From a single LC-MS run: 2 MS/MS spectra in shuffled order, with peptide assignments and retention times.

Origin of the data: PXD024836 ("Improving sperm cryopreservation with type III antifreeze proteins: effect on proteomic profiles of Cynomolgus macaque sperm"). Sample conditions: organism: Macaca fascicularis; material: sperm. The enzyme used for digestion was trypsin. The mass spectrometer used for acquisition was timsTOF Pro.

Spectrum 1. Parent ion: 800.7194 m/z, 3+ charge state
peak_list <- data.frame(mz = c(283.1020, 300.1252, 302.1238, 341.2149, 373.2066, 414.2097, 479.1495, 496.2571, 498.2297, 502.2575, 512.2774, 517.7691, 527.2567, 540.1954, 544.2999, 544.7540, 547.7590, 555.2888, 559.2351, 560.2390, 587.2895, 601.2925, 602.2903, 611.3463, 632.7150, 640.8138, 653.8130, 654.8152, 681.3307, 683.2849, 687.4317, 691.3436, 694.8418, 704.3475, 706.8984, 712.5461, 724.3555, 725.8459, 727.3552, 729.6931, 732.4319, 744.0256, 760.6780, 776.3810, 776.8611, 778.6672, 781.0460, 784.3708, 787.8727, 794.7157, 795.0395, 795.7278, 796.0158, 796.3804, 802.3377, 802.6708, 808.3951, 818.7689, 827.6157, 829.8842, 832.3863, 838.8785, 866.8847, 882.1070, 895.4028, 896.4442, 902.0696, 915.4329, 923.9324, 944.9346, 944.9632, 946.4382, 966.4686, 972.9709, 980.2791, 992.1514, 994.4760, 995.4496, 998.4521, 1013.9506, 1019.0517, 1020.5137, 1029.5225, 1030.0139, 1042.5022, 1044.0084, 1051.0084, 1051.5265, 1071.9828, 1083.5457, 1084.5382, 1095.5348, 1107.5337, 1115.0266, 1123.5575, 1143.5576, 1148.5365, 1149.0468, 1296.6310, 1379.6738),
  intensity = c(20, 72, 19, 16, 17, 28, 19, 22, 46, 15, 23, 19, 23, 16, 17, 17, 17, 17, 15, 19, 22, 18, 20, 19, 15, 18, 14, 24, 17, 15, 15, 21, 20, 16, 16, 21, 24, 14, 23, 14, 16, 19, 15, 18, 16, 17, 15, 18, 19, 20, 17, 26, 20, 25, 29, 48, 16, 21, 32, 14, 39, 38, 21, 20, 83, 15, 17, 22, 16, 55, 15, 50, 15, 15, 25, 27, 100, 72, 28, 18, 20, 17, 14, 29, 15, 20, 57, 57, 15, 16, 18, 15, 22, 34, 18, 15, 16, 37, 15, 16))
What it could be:
1. NGQLVVDNHEISVYQC(cam)KEPK(carb) [0.90]
Labelled peaks: b3-NH3 = 283.1020, b3 = 300.1252, QLV internal = 341.2149, y7(2+) = 498.2297, b5 = 512.2774, y4 = 544.2999, b10-H2O(2+) = 544.7540, y8(2+) = 547.7590, b11-H2O(2+) = 601.2925, b6 = 611.3463, b12(2+) = 653.8130, b13-NH3(2+) = 694.8418, b14-NH3(2+) = 776.3810, p-H2O(3+) = 794.7157, p-NH3(3+) = 795.0395, y6 = 832.3863, y14(2+) = 895.4028, y15(2+) = 944.9346, y16(2+) = 994.4760, y7 = 995.4496, y17-NH3(2+) = 1042.5022, y17(2+) = 1051.0084, y18(2+) = 1115.0266, y19(2+) = 1143.5576
RT (min): 33.2

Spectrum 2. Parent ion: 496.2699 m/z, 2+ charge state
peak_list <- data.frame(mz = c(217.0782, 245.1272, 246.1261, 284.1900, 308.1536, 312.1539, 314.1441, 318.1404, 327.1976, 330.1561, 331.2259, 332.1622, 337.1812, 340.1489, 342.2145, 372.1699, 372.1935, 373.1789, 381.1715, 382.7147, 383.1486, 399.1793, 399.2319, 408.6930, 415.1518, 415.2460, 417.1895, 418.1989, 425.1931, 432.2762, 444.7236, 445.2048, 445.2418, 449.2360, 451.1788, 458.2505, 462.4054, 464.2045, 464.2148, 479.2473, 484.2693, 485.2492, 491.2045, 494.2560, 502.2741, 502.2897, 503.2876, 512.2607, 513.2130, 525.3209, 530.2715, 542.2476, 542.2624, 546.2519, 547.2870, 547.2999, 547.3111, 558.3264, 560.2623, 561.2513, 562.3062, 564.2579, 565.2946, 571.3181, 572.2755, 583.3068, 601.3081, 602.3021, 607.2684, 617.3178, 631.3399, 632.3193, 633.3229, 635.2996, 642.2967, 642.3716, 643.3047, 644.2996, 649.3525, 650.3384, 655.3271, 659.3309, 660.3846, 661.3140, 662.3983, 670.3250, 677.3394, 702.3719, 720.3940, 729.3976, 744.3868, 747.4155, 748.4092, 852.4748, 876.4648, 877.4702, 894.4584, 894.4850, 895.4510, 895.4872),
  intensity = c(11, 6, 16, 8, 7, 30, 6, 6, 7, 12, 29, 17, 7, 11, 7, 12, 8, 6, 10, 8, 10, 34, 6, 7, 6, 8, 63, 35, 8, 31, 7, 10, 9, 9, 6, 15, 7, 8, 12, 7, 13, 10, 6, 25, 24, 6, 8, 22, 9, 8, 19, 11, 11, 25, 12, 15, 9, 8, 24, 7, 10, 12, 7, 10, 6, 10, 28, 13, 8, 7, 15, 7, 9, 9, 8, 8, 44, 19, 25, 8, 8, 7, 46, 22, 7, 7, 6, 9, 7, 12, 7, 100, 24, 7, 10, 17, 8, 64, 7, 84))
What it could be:
1. PFSLDTLAK [0.99]
Labelled peaks: b2 = 245.1272, b3-H2O = 314.1441, y3 = 331.2259, b3 = 332.1622, y4-NH3 = 415.2460, y4 = 432.2762, b4 = 445.2418, y5-NH3 = 530.2715, b5-H2O = 542.2624, y5 = 547.3111, b5 = 560.2623, a6 = 633.3229, y6-H2O = 642.3716, b6-H2O = 643.3047, y6 = 660.3846, b6 = 661.3140, y7-H2O = 729.3976, y7 = 747.4155, y8-H2O = 876.4648, y8-NH3 = 877.4702, y8 = 894.4850
RT (min): 59.4